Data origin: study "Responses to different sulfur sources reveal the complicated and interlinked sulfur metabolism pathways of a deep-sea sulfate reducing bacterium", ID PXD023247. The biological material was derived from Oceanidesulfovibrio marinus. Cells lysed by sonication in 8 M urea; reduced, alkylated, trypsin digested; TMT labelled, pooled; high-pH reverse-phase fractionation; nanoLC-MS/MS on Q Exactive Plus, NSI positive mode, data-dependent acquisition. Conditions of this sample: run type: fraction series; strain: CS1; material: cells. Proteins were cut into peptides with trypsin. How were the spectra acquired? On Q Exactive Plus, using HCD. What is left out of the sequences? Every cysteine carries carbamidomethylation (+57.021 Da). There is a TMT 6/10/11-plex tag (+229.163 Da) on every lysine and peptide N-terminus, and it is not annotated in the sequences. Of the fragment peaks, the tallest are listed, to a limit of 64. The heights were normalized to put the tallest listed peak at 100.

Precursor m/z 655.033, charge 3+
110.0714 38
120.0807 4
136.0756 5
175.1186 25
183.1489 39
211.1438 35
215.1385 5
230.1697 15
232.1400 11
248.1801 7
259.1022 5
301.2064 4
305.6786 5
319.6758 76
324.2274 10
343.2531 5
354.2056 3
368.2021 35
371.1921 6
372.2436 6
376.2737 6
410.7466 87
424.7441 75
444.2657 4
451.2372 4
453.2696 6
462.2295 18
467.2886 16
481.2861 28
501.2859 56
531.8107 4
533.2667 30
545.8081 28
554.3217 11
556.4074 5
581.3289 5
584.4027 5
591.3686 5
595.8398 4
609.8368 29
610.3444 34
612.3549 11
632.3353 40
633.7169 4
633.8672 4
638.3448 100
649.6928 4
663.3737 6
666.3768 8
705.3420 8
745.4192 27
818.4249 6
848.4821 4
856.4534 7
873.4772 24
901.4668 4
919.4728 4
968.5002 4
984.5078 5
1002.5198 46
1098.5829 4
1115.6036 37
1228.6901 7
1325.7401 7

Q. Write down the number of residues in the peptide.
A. Residue count: 16.

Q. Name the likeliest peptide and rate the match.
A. {"AAEHPLIEQLVAGTER": "99%"}

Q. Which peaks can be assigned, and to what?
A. b4+ at 638.3448; b4++ at 319.6758; b6++ at 424.7441; b3+ at 501.2859; y9+ at 1002.5198; y6+ at 632.3353; int PL-CO at 183.1489; immonium H at 110.0714; y10+ at 1115.6036; int PL at 211.1438; b5++ at 368.2021; y5+ at 533.2667; b9++ at 609.8368; b8++ at 545.8081; b7++ at 481.2861; y7+ at 745.4192; y1+ at 175.1186; y8+ at 873.4772; y4+ at 462.2295; tag ion at 230.1697; int PLI at 324.2274; b10++ at 666.3768; y11+ at 1228.6901; y8-NH3+ at 856.4534; y12+ at 1325.7401; int PLIE at 453.2696; y12++ at 663.3737; int IEQ at 371.1921; b2+ at 372.2436; y9-H2O+ at 984.5078; int PLIEQ at 581.3289; b1+ at 301.2064; b6+ at 848.4821; y10-NH3+ at 1098.5829

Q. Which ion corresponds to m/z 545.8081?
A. Assignment for m/z 545.8081: b8++, i.e. the first 8 residues (AAEHPLIE), charge 2+.